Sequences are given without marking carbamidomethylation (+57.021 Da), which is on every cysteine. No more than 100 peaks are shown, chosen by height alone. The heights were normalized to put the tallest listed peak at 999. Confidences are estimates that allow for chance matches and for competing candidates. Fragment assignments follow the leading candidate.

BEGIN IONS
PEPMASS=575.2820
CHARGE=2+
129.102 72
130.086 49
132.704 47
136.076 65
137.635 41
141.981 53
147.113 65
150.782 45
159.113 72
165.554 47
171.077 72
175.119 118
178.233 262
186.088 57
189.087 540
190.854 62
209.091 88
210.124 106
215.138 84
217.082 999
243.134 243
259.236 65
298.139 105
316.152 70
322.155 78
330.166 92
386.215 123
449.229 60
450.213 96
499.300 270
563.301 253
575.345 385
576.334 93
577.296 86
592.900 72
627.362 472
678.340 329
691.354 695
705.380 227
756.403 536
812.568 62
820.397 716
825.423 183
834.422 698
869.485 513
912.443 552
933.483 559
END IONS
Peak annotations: y1 +R (175.119); y2 +M[Oxidation] (322.155); y3 +Q (450.213); y4 +L (563.301); y5 +Q (691.354); y6 +E (820.397); y7 +L (933.483); b2 +SE (217.082); b3 +L (330.166); y3-CH4SO (386.215); y4-CH4SO (499.300); y5-CH4SO (627.362); y6-CH4SO (756.403); y7-CH4SO (869.485); a2 (189.087); int(EL-CO) (215.138); int(EL) (243.134)
Plausible peptides: {"SELEQLQM[Oxidation]R": "very high"}
Formula: C46H80N14O18S
Precursor mass error: -0.1 ppm
Intensity explained: 60%
Cleavages seen: 7 of 8
Order taken from the database: S1-E2

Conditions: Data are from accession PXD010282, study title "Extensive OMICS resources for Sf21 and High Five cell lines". Species in the dataset: Spodoptera frugiperda and Trichoplusia ni. Proteolysis: trypsin. Processing: isotope clusters collapsed and converted to charge 1; other peaks left as measured.